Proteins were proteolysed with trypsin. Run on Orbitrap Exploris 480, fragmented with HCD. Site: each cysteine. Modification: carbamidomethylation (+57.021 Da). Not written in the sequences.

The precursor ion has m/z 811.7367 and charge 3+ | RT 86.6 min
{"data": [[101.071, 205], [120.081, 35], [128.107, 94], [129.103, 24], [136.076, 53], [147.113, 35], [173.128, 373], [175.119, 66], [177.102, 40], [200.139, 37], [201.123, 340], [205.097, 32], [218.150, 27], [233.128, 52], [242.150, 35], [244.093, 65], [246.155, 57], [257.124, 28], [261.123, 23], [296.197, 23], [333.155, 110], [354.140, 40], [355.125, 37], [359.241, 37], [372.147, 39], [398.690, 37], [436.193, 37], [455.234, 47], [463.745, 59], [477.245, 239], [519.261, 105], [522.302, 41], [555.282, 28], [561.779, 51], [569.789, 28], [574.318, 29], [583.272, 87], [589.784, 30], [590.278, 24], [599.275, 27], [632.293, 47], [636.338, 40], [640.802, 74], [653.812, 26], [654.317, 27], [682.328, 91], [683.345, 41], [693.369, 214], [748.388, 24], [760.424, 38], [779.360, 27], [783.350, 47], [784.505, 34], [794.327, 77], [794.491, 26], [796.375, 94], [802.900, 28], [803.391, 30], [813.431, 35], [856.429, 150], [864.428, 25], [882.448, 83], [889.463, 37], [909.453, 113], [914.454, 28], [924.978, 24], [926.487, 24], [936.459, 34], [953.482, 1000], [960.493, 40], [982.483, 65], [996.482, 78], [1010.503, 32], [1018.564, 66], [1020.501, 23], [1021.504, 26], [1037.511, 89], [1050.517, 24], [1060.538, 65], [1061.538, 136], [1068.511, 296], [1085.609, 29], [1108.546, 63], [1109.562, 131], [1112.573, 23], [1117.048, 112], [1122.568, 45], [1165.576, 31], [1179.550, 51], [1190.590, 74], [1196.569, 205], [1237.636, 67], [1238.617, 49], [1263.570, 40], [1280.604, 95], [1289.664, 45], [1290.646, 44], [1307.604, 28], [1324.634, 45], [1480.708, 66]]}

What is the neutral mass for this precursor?
By the relation M = (m/z − 1.00728) × 3, M is 2432.188 Da.

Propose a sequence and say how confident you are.
1. VTPSNHFVNLQQDPYGNYLAR [99%]

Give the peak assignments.
101.071 Imm-Q; 120.081 Imm-F; 136.076 Imm-Y; 173.128 a2; 175.119 y1; 201.123 b2; 233.128 int PY-28; 242.150 int LQ; 244.093 int QD; 246.155 y2; 257.124 int QQ; 261.123 int PY; 359.241 y3; 436.193 int PSNH; 477.245 y8^2; 522.302 y4; 555.282 b10^2; 589.784 y10-18^2; 590.278 y10-17^2; 636.338 y5; 653.812 y11-18^2; 654.317 y11-17^2; 682.328 int PSNHFV; 683.345 b12^2; 693.369 y6; 856.429 y7; 864.428 b8-18; 882.448 b8; 936.459 y8-17; 953.482 y8; 996.482 b9; 1050.517 y9-18; 1068.511 y9; 1108.546 y19-17^2; 1109.562 b10; 1117.048 y19^2; 1179.550 y10-17; 1196.569 y10; 1237.636 b11; 1307.604 y11-17; 1324.634 y11; 1480.708 b13
Looks chimeric with: GFQVETAESVAEGVAK (2+), giving 147.113 y1; 205.097 b2; 218.150 y2; 333.155 b3; 574.318 y6; 760.424 y8; 889.463 y9; 960.493 y10; 1061.538 y11; 1190.590 y12; 1289.664 y13